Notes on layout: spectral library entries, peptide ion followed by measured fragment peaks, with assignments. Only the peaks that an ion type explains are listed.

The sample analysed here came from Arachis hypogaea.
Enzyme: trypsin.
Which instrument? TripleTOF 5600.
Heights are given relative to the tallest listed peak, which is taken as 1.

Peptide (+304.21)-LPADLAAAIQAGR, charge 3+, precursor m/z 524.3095
	158.090|0.09 = y1-NH3
	175.119|0.13 = y1
	232.139|0.07 = y2
	242.150|0.10 = internal-IQ
	284.124|0.40 = internal-PAD
	390.302|0.10 = a1
	418.295|1.00 = b1
	431.244|0.15 = y4
	544.315|0.18 = y5
	615.347|0.15 = y6
	686.383|0.22 = y7
	701.412|0.82 = b4
	757.431|0.14 = y8
	814.484|0.07 = b5
Confidence: high

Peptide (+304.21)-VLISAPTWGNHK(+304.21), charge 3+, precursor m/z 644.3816
	110.069|0.56 = immonium H
	404.275|1.00 = b1
	451.312|0.61 = y1
	517.366|0.48 = b2
	630.453|0.28 = b3
	699.465|0.17 = b4-H2O
	702.419|0.18 = y3
	717.489|0.27 = b4
	788.532|0.21 = b5
	1143.607|0.15 = y7
Confidence: high